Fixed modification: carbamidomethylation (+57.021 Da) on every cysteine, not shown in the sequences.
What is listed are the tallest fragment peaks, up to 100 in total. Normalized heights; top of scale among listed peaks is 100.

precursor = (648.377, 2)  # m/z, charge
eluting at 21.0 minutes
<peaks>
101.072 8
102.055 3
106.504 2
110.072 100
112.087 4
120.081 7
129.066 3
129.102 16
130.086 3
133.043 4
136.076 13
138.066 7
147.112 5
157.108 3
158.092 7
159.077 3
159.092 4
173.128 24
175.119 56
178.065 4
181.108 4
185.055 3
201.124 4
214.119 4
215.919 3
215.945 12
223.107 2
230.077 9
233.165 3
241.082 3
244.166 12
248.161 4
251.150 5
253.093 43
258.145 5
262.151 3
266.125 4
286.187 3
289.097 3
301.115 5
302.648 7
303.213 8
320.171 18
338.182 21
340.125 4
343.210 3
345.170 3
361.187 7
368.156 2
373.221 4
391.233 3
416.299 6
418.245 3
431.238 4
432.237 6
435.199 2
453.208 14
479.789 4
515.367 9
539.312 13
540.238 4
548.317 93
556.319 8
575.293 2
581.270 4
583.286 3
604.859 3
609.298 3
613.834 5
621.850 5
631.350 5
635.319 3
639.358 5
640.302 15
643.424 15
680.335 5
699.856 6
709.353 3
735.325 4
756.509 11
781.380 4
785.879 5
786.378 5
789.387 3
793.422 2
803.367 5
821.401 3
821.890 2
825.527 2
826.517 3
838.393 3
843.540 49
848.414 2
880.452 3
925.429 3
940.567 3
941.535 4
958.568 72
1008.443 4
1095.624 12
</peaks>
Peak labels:
  175.119 y1
  303.213 y2
  416.299 y3
  515.367 y4
  643.424 y5
  756.509 y6
  843.540 y7
  958.568 y8
  479.789 y8++
  1095.624 y9
  548.317 y9++
  604.859 y10++
  201.124 b2
  338.182 b3
  453.208 b4
  540.238 b5
  781.380 b7
  880.452 b8
  157.108 y1-H2O
  158.092 y1-NH3
  286.187 y2-NH3
  825.527 y7-H2O
  826.517 y7-NH3
  940.567 y8-H2O
  941.535 y8-NH3
  539.312 y9-H2O++
  320.171 b3-H2O
  435.199 b4-H2O
  635.319 b6-H2O
  173.128 a2
  251.150 internal LH
  253.093 internal HD
  340.125 internal HDS
  101.072 imm. Q
  110.072 imm. H
  112.087 imm. R-NH3
Interpretation: SLHDSLQVIKR
Certainty: 0.99
Explained intensity: 68%
Bond coverage: 10 of 10
From protein: T-complex protein 1 subunit alpha (EmuJ_000826700, A0A068YEM2)
Position in protein: 395-405
Taxon: Echinococcus multilocularis

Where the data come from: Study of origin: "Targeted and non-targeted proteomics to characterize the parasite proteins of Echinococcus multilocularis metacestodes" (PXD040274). The sample was sourced from Echinococcus multilocularis. Conditions of this sample: material: metacestode vesicle tissue; method: nanoLC C18, Q Exactive, data-dependent label-free. Digestion: trypsin. Ion dissociation was performed by HCD.